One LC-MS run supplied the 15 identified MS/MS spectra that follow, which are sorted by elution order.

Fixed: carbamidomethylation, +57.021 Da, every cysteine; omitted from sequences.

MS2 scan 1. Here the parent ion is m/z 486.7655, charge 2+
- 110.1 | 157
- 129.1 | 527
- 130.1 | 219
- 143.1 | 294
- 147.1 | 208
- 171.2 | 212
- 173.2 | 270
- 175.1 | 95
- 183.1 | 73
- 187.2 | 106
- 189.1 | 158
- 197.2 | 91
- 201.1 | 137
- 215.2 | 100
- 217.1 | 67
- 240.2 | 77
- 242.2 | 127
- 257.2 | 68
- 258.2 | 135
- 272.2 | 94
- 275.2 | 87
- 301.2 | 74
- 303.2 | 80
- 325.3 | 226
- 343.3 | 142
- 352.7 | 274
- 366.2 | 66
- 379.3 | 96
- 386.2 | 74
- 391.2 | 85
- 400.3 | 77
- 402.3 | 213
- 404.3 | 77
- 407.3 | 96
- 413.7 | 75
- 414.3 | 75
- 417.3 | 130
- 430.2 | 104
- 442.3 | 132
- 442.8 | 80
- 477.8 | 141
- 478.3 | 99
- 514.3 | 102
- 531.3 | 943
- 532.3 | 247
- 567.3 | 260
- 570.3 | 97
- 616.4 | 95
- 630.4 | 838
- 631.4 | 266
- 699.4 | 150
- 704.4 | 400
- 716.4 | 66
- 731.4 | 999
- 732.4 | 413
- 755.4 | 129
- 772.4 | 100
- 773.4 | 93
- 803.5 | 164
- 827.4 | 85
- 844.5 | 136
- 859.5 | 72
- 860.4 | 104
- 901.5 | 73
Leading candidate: AGLTVNNGAR, probability 0.99
Calculated monoisotopic mass: 971.5148 Da
Fragment ions:
129.1  b2
175.1  y1
242.2  b3
303.2  y3
325.3  b4-H2O
343.3  b4
366.2  y7++
400.3  y4-NH3
413.7  y8-H2O++
417.3  y4
442.3  b5
477.8  prec-H2O++
514.3  y5-NH3
531.3  y5
532.3  y5 iso1
630.4  y6
631.4  y6 iso1
699.4  a8
731.4  y7
732.4  y7 iso1
827.4  y8-NH3
844.5  y8
901.5  y9

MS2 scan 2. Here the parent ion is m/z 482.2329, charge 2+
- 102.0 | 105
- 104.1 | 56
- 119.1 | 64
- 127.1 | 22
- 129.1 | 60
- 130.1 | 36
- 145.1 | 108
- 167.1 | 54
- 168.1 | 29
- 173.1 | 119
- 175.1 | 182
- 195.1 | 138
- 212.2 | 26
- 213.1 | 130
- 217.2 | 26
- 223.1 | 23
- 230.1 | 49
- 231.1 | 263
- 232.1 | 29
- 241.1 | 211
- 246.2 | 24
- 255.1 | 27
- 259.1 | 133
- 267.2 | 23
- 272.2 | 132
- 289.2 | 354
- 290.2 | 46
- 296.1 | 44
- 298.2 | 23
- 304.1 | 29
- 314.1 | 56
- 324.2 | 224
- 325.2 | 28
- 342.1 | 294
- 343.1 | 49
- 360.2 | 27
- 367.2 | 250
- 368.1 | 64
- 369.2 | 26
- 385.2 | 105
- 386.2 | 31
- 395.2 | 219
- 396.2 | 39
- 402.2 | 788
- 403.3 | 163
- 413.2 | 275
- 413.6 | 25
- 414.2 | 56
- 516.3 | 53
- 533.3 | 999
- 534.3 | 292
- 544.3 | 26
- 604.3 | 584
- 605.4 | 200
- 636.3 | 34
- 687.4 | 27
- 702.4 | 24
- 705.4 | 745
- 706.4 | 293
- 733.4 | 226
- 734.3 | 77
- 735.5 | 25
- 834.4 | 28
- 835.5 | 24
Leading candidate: EETAMINR, probability 0.99
Calculated monoisotopic mass: 962.4491 Da
Fragment ions:
102.0  a1
104.1  imm. M
175.1  y1
231.1  a2
241.1  b2-H2O
259.1  b2
267.2  y4++
272.2  y2-NH3
289.2  y2
342.1  b3-H2O
360.2  b3
385.2  y3-NH3
386.2  y3-NH3 iso1
402.2  y3
403.3  y3 iso1
413.2  b4-H2O
516.3  y4-NH3
533.3  y4
534.3  y4 iso1
544.3  b5-H2O
604.3  y5
605.4  y5 iso1
687.4  y6-H2O
705.4  y6
706.4  y6 iso1
834.4  y7

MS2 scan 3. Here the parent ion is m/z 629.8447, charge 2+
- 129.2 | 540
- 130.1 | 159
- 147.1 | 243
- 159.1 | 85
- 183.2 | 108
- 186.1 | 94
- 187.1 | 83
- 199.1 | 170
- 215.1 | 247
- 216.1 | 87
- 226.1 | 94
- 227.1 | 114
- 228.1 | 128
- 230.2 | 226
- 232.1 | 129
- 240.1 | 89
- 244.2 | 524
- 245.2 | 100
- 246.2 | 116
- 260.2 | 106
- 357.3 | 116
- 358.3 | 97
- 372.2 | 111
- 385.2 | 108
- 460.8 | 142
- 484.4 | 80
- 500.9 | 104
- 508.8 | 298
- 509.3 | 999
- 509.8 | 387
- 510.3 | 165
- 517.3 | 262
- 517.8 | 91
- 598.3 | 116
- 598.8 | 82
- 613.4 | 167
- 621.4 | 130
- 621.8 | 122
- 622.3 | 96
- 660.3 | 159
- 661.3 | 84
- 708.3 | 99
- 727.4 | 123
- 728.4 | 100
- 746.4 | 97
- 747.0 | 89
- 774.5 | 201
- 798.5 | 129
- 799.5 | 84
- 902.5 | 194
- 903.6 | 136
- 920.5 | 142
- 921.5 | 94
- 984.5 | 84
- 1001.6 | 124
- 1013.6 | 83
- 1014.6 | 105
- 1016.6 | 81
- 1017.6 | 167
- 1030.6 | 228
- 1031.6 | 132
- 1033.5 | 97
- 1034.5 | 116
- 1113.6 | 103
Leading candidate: ELPPNHVDIPK, probability 0.99
Calculated monoisotopic mass: 1257.6717 Da
Fragment ions:
129.2  y1-H2O
147.1  y1
215.1  a2
226.1  y2-H2O or b2-NH3
227.1  y2-NH3
244.2  y2
357.3  y3
708.3  y6
902.5  b8
903.6  b8 iso1
1016.6  y9

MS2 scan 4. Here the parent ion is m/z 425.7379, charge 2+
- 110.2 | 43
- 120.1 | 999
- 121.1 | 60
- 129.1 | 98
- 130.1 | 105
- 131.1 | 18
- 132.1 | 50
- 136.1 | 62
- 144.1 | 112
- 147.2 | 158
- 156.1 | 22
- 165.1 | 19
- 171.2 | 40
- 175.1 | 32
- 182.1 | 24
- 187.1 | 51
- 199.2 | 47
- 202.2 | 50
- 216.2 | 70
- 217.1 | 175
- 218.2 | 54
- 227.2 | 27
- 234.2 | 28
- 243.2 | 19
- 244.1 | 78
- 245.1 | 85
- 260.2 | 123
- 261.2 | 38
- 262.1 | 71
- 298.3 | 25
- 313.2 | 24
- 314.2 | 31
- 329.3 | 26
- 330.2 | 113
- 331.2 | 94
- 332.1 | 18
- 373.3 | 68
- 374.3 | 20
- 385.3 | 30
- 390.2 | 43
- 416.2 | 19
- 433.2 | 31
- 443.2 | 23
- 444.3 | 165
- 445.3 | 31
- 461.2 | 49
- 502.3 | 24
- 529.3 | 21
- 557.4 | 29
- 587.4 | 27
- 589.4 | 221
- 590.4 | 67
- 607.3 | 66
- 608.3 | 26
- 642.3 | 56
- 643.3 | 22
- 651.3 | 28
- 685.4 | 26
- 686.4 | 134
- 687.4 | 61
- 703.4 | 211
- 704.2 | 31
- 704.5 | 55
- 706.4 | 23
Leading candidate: FNSELIK, probability 0.99
Calculated monoisotopic mass: 849.4596 Da
Fragment ions:
129.1  y1-H2O
130.1  y1-NH3
147.2  y1
234.2  a2
243.2  y2-NH3
244.1  b2-H2O
245.1  b2-NH3
260.2  y2
262.1  b2
373.3  y3
374.3  y3 iso1
461.2  b4-NH3
502.3  y4
589.4  y5
590.4  y5 iso1
685.4  y6-H2O
686.4  b6-H2O or y6-NH3
703.4  y6

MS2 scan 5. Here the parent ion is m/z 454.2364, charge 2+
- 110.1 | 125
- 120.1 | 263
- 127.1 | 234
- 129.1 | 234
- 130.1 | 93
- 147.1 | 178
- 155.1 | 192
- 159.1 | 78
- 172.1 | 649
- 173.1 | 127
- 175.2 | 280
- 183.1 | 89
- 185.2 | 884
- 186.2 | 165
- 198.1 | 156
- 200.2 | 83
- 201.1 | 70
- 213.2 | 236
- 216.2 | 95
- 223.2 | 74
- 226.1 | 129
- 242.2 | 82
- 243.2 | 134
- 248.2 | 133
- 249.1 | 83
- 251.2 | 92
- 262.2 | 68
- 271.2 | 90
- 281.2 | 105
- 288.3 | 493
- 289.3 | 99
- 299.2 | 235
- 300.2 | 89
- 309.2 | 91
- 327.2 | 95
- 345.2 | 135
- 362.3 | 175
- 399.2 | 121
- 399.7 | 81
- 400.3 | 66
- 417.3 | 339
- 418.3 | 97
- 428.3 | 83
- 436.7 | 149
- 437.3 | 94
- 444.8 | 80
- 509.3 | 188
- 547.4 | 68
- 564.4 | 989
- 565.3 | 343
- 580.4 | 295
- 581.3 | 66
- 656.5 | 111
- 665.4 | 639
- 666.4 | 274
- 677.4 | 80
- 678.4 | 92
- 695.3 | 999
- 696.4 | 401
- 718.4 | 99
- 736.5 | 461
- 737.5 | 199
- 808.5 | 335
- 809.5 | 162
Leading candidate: GNATFELR, probability 0.99
Calculated monoisotopic mass: 906.4559 Da
Fragment ions:
120.1  imm. F
155.1  b2-NH3
172.1  b2
175.2  y1
226.1  b3-NH3
243.2  b3
271.2  y2-NH3
288.3  y2
327.2  b4-NH3
417.3  y3
418.3  y3 iso1
547.4  y4-NH3
564.4  y4
565.3  y4 iso1
665.4  y5
666.4  y5 iso1
718.4  y6-H2O
736.5  y6
737.5  y6 iso1

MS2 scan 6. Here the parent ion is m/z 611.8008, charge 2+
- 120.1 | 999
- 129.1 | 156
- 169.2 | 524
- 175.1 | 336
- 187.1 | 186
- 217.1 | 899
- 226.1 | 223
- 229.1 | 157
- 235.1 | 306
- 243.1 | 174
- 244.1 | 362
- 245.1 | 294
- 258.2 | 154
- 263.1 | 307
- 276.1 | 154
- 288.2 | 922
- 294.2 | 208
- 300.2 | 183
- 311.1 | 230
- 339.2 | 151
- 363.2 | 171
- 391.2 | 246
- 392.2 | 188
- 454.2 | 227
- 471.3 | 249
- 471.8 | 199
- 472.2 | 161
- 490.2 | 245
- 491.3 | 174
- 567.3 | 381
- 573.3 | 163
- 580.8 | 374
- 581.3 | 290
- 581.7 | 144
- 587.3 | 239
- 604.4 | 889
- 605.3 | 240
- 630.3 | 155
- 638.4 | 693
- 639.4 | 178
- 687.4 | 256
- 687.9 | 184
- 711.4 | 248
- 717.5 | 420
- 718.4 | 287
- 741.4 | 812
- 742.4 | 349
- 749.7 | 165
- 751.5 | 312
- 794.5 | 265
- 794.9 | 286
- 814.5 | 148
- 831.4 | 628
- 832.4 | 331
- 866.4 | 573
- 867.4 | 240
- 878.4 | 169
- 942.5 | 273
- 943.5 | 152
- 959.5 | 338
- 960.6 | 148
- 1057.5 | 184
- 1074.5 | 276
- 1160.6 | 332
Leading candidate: ENLDIAYQEK, probability 0.98
Calculated monoisotopic mass: 1221.5877 Da
Fragment ions:
129.1  y1-H2O
226.1  b2-H2O
244.1  b2
258.2  y2-H2O
276.1  y2
339.2  b3-H2O
454.2  b4-H2O
472.2  b4
490.2  y8++
567.3  y4
638.4  y5
751.5  y6
866.4  y7
867.4  y7 iso1

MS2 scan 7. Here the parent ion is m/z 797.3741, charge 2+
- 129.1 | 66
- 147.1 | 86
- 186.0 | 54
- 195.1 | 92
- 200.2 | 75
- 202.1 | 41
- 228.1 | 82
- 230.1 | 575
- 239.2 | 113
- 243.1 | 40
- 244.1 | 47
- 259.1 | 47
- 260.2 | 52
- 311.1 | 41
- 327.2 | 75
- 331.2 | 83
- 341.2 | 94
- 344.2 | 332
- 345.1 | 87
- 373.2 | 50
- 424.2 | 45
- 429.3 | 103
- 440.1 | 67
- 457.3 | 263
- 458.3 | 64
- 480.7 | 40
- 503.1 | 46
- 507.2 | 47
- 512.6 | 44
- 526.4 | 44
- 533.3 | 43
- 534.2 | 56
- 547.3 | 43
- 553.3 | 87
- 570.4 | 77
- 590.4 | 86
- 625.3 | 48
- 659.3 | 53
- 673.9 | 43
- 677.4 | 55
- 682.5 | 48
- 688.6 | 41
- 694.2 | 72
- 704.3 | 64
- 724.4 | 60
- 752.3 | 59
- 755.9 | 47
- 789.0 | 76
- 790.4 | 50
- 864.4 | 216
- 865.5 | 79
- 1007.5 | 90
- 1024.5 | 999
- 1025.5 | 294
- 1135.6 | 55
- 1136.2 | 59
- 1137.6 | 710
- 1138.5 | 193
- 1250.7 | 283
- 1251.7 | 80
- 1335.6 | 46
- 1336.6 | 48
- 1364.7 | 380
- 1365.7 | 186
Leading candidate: TQNLICCNGSDALK, probability 0.99
Calculated monoisotopic mass: 1592.7287 Da
Fragment ions:
129.1  y1-H2O
147.1  y1
202.1  a2
230.1  b2
260.2  y2
327.2  b3-NH3
331.2  y3
344.2  b3
429.3  a4 or y4-NH3
440.1  b4-NH3
457.3  b4
458.3  b4 iso1
533.3  y5
553.3  b5-NH3
570.4  b5
590.4  y6
704.3  y7
864.4  y8
865.5  y8 iso1
1007.5  y9-NH3
1024.5  y9
1025.5  y9 iso1
1137.6  y10
1138.5  y10 iso1
1250.7  y11
1251.7  y11 iso1
1364.7  y12
1365.7  y12 iso1

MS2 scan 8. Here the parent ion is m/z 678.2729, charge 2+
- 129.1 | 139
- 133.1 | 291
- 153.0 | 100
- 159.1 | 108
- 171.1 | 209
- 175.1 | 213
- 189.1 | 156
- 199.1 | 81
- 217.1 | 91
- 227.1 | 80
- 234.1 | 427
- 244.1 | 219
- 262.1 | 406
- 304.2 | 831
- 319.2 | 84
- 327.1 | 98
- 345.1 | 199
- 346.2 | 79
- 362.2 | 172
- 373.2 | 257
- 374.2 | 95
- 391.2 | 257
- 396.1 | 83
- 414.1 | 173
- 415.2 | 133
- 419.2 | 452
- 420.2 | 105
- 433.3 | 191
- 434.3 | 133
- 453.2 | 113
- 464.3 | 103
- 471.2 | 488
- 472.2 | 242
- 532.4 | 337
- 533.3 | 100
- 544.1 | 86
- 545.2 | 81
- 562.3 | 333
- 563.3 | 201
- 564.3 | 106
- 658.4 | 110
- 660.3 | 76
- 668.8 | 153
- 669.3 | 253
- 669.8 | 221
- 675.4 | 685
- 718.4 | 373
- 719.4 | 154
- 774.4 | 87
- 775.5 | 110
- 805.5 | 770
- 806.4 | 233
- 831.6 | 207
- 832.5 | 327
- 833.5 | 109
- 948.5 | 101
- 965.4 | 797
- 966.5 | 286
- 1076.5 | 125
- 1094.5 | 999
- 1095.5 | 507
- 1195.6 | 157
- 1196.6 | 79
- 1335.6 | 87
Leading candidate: CTECSWIDER, probability 0.99
Calculated monoisotopic mass: 1354.5282 Da
Fragment ions:
133.1  a1
159.1  imm. W
175.1  y1
234.1  a2
244.1  b2-H2O
262.1  b2
304.2  y2
373.2  b3-H2O
391.2  b3
419.2  y3
420.2  y3 iso1
532.4  y4
533.3  y4 iso1
669.3  prec-H2O++
718.4  y5
719.4  y5 iso1
805.5  y6
806.4  y6 iso1
948.5  y7-NH3
965.4  y7
966.5  y7 iso1
1076.5  y8-H2O
1094.5  y8
1095.5  y8 iso1
1195.6  y9
1196.6  y9 iso1

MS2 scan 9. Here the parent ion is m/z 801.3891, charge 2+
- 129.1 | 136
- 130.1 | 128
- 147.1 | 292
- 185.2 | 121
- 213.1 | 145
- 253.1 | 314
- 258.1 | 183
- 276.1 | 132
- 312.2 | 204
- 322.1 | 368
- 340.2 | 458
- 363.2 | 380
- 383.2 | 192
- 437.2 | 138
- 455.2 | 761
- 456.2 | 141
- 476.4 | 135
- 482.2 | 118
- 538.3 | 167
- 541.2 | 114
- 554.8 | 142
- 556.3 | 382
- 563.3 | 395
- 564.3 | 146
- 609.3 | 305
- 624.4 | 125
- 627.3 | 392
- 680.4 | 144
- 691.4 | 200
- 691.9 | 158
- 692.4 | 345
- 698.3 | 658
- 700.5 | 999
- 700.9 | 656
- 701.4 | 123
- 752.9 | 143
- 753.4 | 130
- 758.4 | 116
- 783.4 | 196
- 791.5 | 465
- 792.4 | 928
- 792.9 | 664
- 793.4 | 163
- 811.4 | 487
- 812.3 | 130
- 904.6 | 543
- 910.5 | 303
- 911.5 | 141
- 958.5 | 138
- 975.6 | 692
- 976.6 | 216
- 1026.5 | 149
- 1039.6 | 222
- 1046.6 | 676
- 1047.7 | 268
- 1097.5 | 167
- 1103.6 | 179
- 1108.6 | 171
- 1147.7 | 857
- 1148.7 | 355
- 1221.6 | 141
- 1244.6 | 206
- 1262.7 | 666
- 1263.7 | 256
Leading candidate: SDHDTAALVESLSEK, probability 0.99
Calculated monoisotopic mass: 1600.7580 Da
Fragment ions:
129.1  y1-H2O
147.1  y1
185.2  b2-H2O
258.1  y2-H2O
276.1  y2
312.2  a3
322.1  b3-H2O
340.2  b3
363.2  y3
437.2  b4-H2O
455.2  b4
456.2  b4 iso1
476.4  y4
538.3  b5-H2O
556.3  b5
563.3  y5
564.3  y5 iso1
609.3  b6-H2O
627.3  b6
692.4  y6
698.3  b7
700.5  y13++
783.4  a8
791.5  y7
792.4  prec-H2O++
811.4  b8
812.3  b8 iso1
904.6  y8
910.5  b9
911.5  b9 iso1
958.5  y9-NH3
975.6  y9
976.6  y9 iso1
1039.6  b10
1046.6  y10
1047.7  y10 iso1
1108.6  b11-H2O
1147.7  y11
1148.7  y11 iso1
1221.6  b12-H2O
1244.6  y12-H2O
1262.7  y12
1263.7  y12 iso1

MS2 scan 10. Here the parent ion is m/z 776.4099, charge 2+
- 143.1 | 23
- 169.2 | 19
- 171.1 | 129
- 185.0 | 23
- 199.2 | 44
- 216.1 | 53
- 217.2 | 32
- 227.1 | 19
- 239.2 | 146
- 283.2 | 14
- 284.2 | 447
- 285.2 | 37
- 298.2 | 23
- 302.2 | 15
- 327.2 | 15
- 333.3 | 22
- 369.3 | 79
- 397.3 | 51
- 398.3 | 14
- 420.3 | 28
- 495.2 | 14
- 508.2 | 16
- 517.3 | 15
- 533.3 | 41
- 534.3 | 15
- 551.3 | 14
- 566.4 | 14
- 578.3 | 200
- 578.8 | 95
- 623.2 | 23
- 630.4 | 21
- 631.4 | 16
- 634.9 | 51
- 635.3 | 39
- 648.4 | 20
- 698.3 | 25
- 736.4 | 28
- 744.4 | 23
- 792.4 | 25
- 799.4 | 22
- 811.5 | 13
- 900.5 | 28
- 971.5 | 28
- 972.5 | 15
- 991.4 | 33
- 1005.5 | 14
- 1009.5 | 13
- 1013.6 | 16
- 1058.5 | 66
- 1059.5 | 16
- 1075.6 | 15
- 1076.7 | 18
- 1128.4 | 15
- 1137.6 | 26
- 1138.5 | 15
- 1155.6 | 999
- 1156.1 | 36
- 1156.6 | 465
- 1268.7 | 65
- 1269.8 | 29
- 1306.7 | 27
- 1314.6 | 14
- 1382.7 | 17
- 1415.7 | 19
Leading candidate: VAIIPSCYDLSSVK, probability 0.99
Calculated monoisotopic mass: 1550.8014 Da
Fragment ions:
143.1  a2
171.1  b2
284.2  b3
333.3  y3
369.3  a4
397.3  b4
398.3  b4 iso1
420.3  y4
533.3  y5
534.3  y5 iso1
578.3  y10++
630.4  y6-H2O
634.9  y11++
648.4  y6
971.5  y8
972.5  y8 iso1
991.4  a9
1058.5  y9
1059.5  y9 iso1
1137.6  y10-H2O
1155.6  y10
1268.7  y11
1269.8  y11 iso1
1306.7  b12

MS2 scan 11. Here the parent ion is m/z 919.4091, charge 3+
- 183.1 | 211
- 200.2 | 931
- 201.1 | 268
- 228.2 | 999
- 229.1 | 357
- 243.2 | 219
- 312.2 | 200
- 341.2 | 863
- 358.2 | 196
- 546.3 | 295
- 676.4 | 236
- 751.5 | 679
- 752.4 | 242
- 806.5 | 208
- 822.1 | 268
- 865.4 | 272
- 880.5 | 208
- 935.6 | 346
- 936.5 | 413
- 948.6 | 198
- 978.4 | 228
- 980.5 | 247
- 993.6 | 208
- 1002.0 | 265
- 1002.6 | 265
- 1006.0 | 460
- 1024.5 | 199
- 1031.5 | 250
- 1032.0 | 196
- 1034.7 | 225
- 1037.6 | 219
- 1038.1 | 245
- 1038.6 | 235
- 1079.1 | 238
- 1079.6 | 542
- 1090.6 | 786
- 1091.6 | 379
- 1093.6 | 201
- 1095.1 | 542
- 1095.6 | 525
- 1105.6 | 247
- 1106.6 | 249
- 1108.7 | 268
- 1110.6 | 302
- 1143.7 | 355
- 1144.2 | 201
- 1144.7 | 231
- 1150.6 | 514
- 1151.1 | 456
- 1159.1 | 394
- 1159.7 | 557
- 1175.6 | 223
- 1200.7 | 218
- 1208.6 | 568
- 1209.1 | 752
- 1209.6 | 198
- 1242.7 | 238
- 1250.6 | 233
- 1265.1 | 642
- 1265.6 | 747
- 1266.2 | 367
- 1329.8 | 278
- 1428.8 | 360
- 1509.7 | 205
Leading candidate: FDADMDGILDINDACPLEPETYNK, probability 0.90
Calculated monoisotopic mass: 2755.1993 Da
Fragment ions:
243.2  y2-H2O
751.5  y6
752.4  y6 iso1
865.4  b8
880.5  y7
978.4  b9
993.6  y8
1031.5  y18++
1090.6  y9
1091.6  y9 iso1
1093.6  b10
1250.6  y10

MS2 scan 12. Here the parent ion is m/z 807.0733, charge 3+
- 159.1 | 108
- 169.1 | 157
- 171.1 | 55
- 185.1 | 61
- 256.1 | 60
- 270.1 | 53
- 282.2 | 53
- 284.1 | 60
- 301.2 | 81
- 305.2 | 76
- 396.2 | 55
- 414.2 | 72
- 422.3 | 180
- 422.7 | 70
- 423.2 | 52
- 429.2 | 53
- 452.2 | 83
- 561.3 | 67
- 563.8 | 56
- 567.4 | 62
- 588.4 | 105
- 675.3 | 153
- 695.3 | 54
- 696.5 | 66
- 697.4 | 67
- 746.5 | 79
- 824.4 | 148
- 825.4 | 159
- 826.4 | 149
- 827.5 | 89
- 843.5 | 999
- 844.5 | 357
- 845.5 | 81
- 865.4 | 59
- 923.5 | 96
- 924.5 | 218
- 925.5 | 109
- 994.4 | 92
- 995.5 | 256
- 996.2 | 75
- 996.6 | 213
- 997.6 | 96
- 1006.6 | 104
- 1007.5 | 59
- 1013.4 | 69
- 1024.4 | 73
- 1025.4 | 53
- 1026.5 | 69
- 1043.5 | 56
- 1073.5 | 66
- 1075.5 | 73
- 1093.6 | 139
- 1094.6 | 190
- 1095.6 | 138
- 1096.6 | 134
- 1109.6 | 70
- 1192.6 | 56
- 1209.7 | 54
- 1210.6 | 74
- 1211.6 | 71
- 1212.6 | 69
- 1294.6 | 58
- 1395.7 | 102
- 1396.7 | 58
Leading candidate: WNIGEVQWLEASYPASGTGVVR, probability 0.90
Calculated monoisotopic mass: 2418.1968 Da
Fragment ions:
159.1  imm. W
256.1  y2-H2O
284.1  b2-NH3
301.2  b2
396.2  b3-H2O
414.2  b3
422.3  y9++
588.4  y6
675.3  y7
746.5  y8
825.4  y9-H2O
843.5  y9
844.5  y9 iso1
995.5  b8-H2O or b18++
1006.6  y10
1007.5  y10 iso1
1013.4  b8
1073.5  b20++
1093.6  y11
1109.6  b9-NH3
1395.7  b12-H2O

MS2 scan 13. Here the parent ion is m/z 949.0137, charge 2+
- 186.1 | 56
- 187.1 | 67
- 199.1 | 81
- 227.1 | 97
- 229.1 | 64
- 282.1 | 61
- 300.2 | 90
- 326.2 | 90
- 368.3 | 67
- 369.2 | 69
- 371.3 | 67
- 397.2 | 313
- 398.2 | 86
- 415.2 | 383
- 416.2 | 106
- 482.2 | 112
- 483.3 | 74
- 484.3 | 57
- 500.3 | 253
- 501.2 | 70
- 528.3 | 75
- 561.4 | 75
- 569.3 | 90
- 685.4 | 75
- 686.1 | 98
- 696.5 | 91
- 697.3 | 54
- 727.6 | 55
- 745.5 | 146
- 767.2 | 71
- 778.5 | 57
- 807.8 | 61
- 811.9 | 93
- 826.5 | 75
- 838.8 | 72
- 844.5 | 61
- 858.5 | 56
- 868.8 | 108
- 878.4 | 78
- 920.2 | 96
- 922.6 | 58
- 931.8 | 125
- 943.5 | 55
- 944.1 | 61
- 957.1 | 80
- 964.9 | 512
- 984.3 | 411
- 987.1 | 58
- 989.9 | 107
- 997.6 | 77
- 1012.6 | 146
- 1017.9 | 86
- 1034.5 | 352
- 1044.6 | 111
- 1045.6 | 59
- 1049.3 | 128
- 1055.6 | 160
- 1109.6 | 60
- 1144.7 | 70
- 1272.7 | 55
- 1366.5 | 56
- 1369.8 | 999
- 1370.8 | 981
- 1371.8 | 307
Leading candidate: EGLDIPEVSLVAILDADK, probability 0.99
Calculated monoisotopic mass: 1896.0092 Da
Fragment ions:
187.1  b2
282.1  b3-H2O
300.2  b3
397.2  b4-H2O
398.2  b4-H2O iso1
415.2  b4
416.2  b4 iso1
500.3  a5
528.3  b5
561.4  y5
685.4  y13++
745.5  y7
826.5  y8-H2O
844.5  y8
922.6  b9-H2O
1044.6  y10
1045.6  y10 iso1
1272.7  y12
1369.8  y13
1370.8  y13 iso1

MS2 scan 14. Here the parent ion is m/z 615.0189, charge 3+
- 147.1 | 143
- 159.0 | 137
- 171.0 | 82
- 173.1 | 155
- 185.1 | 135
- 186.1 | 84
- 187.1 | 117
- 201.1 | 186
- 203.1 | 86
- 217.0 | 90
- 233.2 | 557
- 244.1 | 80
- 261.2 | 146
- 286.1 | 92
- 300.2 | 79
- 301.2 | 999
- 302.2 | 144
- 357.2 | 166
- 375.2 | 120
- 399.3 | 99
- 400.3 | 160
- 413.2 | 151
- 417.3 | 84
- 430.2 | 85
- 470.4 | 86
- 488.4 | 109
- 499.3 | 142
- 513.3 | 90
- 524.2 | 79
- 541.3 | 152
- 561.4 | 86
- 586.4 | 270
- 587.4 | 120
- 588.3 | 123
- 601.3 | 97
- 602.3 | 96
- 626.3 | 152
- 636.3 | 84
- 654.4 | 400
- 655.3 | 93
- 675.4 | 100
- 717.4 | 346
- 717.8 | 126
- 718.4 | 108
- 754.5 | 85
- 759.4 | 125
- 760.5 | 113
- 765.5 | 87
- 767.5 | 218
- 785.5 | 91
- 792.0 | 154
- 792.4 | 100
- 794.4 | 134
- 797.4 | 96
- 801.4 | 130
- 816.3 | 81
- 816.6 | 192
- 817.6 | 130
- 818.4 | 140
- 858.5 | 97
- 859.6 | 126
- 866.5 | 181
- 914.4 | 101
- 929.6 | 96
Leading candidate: FIPSLDQLIVMSVVPGK, probability 0.99
Calculated monoisotopic mass: 1842.0325 Da
Fragment ions:
147.1  y1
233.2  a2
261.2  b2
301.2  y3
400.3  y4
417.3  a4
499.3  y5
586.4  y6
587.4  y6 iso1
717.4  y7
792.0  y15++
801.4  b7
914.4  b8
929.6  y9

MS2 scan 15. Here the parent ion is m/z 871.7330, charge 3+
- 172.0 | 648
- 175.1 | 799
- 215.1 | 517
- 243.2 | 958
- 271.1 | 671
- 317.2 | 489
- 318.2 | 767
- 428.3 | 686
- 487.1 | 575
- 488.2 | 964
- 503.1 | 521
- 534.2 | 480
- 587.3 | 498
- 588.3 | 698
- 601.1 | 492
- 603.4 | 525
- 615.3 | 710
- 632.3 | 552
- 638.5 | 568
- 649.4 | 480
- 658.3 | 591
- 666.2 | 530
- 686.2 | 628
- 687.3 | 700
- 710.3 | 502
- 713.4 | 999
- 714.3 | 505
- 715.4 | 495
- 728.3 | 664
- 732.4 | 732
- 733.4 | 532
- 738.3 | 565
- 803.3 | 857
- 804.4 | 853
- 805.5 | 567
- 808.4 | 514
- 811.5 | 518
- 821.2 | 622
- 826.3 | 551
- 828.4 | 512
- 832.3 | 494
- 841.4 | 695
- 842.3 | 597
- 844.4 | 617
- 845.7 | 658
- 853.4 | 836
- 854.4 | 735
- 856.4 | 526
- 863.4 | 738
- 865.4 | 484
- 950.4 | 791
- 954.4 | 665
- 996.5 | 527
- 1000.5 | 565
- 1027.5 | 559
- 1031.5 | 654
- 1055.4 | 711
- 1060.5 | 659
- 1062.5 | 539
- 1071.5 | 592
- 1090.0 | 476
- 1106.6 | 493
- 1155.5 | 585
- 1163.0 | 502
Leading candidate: YDMGSSGEMTQGAGAVVMLLNDNPR, probability 0.90
Calculated monoisotopic mass: 2612.1669 Da
Fragment ions:
175.1  y1
615.3  y5
658.3  b13++
728.3  y6
821.2  b17++
828.4  y16++
841.4  y7
1071.5  y9

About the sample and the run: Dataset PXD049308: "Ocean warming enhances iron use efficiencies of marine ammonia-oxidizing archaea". Species sampled: Nitrosopumilus maritimus SCM1. Experimental condition: strain: SCM1; material: whole cells; medium: trace metal clean medium with 1 mM ammonia. The proteins underwent trypsin digestion. The instrument in this experiment was Orbitrap Fusion. Fragment m/z values are accurate only to about 0.5.